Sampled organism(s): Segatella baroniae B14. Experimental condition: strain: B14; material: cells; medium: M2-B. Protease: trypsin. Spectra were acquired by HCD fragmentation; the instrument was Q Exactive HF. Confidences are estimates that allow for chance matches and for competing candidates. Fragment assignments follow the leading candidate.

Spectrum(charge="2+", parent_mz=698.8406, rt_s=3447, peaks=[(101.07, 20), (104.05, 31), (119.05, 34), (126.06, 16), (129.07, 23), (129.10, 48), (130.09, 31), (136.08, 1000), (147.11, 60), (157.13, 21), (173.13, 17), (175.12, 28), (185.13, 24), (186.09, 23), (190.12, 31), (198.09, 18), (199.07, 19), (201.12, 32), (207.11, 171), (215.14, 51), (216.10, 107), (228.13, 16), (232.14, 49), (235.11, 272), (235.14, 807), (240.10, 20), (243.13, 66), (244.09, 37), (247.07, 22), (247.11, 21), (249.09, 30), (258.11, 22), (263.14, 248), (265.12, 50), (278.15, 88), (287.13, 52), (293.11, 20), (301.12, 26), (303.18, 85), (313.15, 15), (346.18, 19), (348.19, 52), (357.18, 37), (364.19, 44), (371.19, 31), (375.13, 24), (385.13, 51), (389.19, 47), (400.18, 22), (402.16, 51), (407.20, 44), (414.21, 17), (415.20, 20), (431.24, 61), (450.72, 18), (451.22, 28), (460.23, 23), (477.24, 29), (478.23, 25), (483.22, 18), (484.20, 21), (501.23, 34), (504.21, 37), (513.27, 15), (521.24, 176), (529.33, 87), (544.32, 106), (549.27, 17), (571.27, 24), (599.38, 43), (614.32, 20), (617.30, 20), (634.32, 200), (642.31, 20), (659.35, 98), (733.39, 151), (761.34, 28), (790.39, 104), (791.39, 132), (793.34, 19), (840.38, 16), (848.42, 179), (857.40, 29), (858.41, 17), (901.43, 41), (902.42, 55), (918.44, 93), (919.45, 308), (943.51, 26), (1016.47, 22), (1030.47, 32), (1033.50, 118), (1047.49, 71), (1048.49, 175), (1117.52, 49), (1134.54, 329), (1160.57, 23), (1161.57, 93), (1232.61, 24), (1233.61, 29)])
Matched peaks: [(136.08, "imm Y"), (235.14, "a2"), (1134.54, "y10"), (919.45, "y8"), (263.14, "b2"), (634.32, "y5"), (848.42, "y7"), (521.24, "y4"), (733.39, "y6"), (1033.50, "y9"), (216.10, "int TN"), (278.15, "y2"), (147.11, "y1"), (902.42, "y8-NH3"), (287.13, "int TNA"), (402.16, "int TNAD"), (1117.52, "y10-NH3"), (129.10, "y1-H2O"), (389.19, "y3-H2O"), (364.19, "b3"), (407.20, "y3"), (504.21, "y4-NH3"), (244.09, "int NE"), (357.18, "int LNE"), (201.12, "int VT"), (104.05, "imm M"), (130.09, "y1-NH3"), (1233.61, "y11"), (451.22, "y8-H2O++"), (301.12, "int NAD"), (478.23, "b4"), (375.13, "int NEM"), (186.09, "int NA"), (1016.47, "y9-NH3"), (400.18, "int NADV"), (617.30, "y5-NH3"), (346.18, "b3-H2O"), (198.09, "int TN-H2O"), (549.27, "b5"), (173.13, "int VT-CO"), (228.13, "int LN")]
Rank 1: YVTNADVLNEMK [99%]
Chemical formula: C60H97N15O21S
Mass error: -2.7 ppm
Intensity explained: 62%
Protein match: TonB-dependent siderophore receptor (PBR_0438, D8DUF8)
Protein positions: 347-358
Protein's organism: Segatella baroniae
Residues the ladder does not order: none
Likely also present: YALEQMDLQAGR/2 at m/z 697.84, with y1 175.12, y2 232.14, b2 235.11, y3 303.18, b3 348.19, y4 431.24, b4 477.24, y5 544.32, y6 659.35, y7 790.39, y8 918.44, y9 1047.49, y10 1160.57